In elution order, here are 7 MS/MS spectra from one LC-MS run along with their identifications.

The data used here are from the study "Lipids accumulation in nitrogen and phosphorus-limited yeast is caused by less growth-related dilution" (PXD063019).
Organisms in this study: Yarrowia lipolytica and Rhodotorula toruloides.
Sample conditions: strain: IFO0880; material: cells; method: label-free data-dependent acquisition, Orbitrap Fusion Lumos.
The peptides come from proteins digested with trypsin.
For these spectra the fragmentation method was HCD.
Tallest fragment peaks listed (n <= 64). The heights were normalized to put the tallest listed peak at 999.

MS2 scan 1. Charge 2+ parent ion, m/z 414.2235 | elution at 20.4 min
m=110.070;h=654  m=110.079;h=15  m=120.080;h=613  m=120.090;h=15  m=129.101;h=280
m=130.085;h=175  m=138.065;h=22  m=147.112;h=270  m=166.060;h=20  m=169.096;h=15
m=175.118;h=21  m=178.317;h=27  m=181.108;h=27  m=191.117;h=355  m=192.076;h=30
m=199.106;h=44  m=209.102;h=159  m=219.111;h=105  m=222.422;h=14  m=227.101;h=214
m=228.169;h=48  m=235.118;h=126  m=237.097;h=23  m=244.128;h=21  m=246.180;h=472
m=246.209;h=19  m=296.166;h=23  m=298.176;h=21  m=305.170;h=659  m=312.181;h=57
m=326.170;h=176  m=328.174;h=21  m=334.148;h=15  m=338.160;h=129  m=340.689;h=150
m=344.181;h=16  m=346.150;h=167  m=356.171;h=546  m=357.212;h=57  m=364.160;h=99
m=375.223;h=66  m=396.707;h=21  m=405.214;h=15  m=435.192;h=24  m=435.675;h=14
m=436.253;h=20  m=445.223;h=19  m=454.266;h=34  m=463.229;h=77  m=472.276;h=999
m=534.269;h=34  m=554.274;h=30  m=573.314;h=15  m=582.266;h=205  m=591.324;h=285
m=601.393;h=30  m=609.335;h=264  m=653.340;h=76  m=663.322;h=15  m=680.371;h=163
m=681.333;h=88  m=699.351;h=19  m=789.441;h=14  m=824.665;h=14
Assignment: FAHPEVK
ID confidence: 99%
Alternatives: none close
Modifications: none
Formula: C39H58N10O10
Intensity explained: 93%
Cleavages seen: 6 of 6
Taxon: Rhodotorula toruloides
Annotated peaks:
Imm-H: 110.070
Imm-F: 120.080
y1-18: 129.101
y1-17: 130.085
y1: 147.112
int AH-28: 181.108
a2: 191.117
int PE-28: 199.106
int AH: 209.102
b2: 219.111
int PE: 227.101
y2-18: 228.169
int HP: 235.118
y2: 246.180
y5-18^2+: 296.166
y5^2+: 305.170
int PEV: 326.170
a3: 328.174
b3-18: 338.160
y6^2+: 340.689
int HPE-18: 346.150
b3: 356.171
y3-18: 357.212
int HPE: 364.160
y3: 375.223
parent-18^2+: 405.214
y4-18: 454.266
int HPEV: 463.229
y4: 472.276
a5: 554.274
b5: 582.266
y5-18: 591.324
y5: 609.335
a6: 653.340
b6-18: 663.322
y6: 680.371
b6: 681.333

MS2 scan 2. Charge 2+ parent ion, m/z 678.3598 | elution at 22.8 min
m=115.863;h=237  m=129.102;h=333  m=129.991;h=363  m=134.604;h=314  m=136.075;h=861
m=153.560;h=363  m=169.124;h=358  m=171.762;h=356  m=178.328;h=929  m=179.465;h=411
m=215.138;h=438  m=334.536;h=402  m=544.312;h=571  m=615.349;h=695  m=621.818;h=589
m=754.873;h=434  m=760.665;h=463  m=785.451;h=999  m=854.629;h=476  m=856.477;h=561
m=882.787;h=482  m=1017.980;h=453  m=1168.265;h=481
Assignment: LEQEAGIADGKPK
ID confidence: 90%
Alternatives: none close
Modifications: none
Formula: C58H98N16O21
Intensity explained: 36%
Cleavages seen: 5 of 12
Annotated peaks:
y1-18: 129.102
a2: 215.138
y5: 544.312
y6: 615.349
y12^2+: 621.818
y8: 785.451
y9: 856.477

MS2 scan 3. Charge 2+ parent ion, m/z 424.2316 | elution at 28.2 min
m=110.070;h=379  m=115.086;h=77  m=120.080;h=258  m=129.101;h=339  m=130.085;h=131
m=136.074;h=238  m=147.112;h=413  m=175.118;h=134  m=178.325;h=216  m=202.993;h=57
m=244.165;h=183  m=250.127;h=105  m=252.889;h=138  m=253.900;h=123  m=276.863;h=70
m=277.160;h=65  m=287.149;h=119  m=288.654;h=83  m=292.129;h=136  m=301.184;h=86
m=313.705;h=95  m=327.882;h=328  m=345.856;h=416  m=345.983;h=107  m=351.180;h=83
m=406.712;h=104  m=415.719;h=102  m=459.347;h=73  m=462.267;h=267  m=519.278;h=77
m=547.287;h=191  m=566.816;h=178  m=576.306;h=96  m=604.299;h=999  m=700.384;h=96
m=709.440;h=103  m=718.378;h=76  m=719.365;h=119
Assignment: FRGWGPK
ID confidence: 85%
Alternatives: none close
Modifications: none
Formula: C41H58N12O8
Intensity explained: 46%
Cleavages seen: 4 of 6
Annotated peaks:
Imm-F: 120.080
y1-18: 129.101
y1-17: 130.085
y1: 147.112
y2: 244.165
b2-17: 287.149
y3: 301.184
b6^2+: 351.180
parent-17^2+: 415.719
a4: 519.278
b4: 547.287
a5: 576.306
b5: 604.299
y6: 700.384

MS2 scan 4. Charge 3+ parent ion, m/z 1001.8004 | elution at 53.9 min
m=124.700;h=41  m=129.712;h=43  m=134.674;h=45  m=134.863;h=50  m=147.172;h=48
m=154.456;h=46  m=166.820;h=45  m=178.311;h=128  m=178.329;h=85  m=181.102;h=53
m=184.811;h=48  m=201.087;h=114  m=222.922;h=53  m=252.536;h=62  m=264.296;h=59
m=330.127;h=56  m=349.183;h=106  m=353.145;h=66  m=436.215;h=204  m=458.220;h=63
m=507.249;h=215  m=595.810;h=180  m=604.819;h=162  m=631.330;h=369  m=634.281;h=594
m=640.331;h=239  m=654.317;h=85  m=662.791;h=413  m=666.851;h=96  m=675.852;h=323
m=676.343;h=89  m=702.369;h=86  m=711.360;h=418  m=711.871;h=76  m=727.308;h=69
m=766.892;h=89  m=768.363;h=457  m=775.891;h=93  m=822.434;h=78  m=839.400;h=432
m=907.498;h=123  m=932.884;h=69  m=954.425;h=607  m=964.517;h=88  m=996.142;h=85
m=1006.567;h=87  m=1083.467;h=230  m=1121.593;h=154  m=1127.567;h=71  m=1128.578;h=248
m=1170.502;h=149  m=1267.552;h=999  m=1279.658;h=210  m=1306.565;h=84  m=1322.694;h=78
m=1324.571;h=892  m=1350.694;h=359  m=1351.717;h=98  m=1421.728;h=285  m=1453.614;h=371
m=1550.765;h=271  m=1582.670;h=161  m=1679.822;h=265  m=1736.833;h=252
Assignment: TGLDAPRPVVDSAAAEEGPSEDAGGFASSSR
ID confidence: 99%
Alternatives: none close
Modifications: none
Formula: C124H195N37O50
Intensity explained: 85%
Cleavages seen: 20 of 30
Annotated peaks:
int AE: 201.087
int AEE: 330.127
y3: 349.183
y4: 436.215
b5: 458.220
y5: 507.249
b12-18^2+: 595.810
b12^2+: 604.819
b13-18^2+: 631.330
y13^2+: 634.281
b13^2+: 640.331
y6: 654.317
y14^2+: 662.791
b14-18^2+: 666.851
b14^2+: 675.852
b15-18^2+: 702.369
b15^2+: 711.360
y15^2+: 727.308
b16-18^2+: 766.892
y8: 768.363
b16^2+: 775.891
y9: 839.400
b9: 907.498
y10: 954.425
b10: 1006.567
y11: 1083.467
b11: 1121.593
y12: 1170.502
y13: 1267.552
b13: 1279.658
y14-18: 1306.565
a14: 1322.694
y14: 1324.571
b14: 1350.694
b15: 1421.728
y15: 1453.614
b16: 1550.765
y16: 1582.670
b17: 1679.822
b18: 1736.833

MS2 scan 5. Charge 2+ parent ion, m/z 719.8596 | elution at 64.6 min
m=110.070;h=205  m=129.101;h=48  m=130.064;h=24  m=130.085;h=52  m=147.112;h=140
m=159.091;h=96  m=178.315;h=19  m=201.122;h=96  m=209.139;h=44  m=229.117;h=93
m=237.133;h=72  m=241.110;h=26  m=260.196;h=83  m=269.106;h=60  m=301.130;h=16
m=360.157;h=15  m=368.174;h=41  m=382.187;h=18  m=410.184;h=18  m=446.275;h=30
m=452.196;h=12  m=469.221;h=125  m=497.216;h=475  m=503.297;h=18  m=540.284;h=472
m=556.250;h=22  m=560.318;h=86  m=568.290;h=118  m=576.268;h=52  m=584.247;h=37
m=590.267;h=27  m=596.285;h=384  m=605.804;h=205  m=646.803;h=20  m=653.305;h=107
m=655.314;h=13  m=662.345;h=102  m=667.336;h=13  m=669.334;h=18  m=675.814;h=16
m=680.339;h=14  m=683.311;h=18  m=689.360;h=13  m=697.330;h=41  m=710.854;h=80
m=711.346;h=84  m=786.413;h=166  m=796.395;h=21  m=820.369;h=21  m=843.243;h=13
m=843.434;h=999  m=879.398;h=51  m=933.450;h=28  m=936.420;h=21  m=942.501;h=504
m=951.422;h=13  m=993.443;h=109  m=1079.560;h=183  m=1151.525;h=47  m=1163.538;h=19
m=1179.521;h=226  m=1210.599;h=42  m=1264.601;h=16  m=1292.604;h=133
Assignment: DLMHVGPEGGWIK
ID confidence: 99%
Alternatives: none close
Modifications: none
Formula: C65H99N17O18S
Intensity explained: 93%
Cleavages seen: 12 of 12
Taxon: Rhodotorula toruloides
Annotated peaks:
Imm-H: 110.070
y1-18: 129.101
y1-17: 130.085
y1: 147.112
Imm-W: 159.091
a2: 201.122
int HV-28: 209.139
b2: 229.117
int HV: 237.133
int MH-28: 241.110
y2: 260.196
int MH: 269.106
int GGW: 301.130
b3: 360.157
int MHV: 368.174
int LMH: 382.187
y3: 446.275
a4: 469.221
b4: 497.216
y4: 503.297
y10^2+: 540.284
y5: 560.318
a5: 568.290
b11^2+: 590.267
b5: 596.285
y11^2+: 605.804
b12^2+: 646.803
b6: 653.305
y12^2+: 662.345
y6: 689.360
parent-18^2+: 710.854
parent-17^2+: 711.346
y7: 786.413
y8: 843.434
b8: 879.398
b9: 936.420
y9: 942.501
b10: 993.443
y10: 1079.560
a11: 1151.525
b11: 1179.521
y11: 1210.599
b12: 1292.604

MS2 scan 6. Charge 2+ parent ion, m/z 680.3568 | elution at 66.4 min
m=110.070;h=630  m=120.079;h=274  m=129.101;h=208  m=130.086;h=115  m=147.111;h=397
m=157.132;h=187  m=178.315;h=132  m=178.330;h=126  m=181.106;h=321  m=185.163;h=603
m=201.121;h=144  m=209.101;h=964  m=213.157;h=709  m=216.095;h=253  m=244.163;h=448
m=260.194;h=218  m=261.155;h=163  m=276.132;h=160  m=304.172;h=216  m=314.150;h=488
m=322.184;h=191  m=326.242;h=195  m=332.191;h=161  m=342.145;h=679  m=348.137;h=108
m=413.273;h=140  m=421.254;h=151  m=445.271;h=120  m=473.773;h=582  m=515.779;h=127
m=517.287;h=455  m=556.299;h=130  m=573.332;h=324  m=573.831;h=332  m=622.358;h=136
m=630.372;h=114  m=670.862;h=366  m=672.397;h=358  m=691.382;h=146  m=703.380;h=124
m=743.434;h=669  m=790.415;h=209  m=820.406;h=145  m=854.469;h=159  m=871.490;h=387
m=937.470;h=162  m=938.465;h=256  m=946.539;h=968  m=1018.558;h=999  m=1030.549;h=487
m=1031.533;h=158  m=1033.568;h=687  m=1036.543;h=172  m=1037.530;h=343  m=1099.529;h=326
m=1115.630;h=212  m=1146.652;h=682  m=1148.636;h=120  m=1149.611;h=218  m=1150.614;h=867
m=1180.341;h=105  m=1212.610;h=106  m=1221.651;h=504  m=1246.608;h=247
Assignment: LC(nem)FQAVQLANK
ID confidence: 99%
Alternatives: none close
Modifications: N-ethylmaleimide on C2
Formula: C61H98N16O17S
Intensity explained: 28%
Cleavages seen: 10 of 10
Annotated peaks:
Imm-F: 120.079
y1-18: 129.101
y1-17: 130.086
y1: 147.111
y2: 261.155
a2: 314.150
y3: 332.191
b2: 342.145
y4: 445.271
y5-17: 556.299
y5: 573.332
y6: 672.397
y7: 743.434
y8-17: 854.469
y8: 871.490
y9: 1018.558
y10: 1246.608

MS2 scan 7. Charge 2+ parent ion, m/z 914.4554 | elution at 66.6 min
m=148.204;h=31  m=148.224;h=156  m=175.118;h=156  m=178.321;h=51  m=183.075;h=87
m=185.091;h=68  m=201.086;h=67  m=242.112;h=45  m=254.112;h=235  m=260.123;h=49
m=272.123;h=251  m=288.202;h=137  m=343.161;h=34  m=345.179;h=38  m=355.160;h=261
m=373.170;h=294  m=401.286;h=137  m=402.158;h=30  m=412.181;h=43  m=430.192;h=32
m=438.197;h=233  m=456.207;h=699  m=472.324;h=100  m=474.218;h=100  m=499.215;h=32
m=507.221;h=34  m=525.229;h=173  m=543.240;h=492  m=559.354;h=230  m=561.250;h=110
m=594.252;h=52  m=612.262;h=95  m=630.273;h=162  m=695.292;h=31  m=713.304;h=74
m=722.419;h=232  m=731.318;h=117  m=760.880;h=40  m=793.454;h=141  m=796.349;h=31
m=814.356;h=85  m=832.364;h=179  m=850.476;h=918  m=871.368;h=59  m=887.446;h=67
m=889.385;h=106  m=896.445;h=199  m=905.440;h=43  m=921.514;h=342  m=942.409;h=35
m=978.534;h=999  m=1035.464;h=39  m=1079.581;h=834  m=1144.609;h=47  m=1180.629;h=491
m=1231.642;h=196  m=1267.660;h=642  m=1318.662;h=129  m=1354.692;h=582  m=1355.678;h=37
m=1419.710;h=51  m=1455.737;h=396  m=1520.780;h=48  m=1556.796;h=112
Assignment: (ac)-ASATTSSTTGAGAYSALLR
ID confidence: 99%
Alternatives: none close
Modifications: acetylation on the N-terminus
Formula: C76H126N22O30
Intensity explained: 81%
Cleavages seen: 17 of 18
Annotated peaks:
y1: 175.118
b2-18: 183.075
b2: 201.086
int SAT-18: 242.112
b3-18: 254.112
int SAT: 260.123
b3: 272.123
y2: 288.202
a4: 345.179
b4-18: 355.160
b4: 373.170
y3: 401.286
b5-18: 456.207
y4: 472.324
b5: 474.218
b6-18: 543.240
y5: 559.354
b6: 561.250
b7-18: 630.273
y6: 722.419
b8-18: 731.318
y7: 793.454
b9-18: 832.364
y8: 850.476
b10-18: 889.385
y9: 921.514
y10: 978.534
b12: 1035.464
y11: 1079.581
y12: 1180.629
y13: 1267.660
y14: 1354.692
y15: 1455.737
y16: 1556.796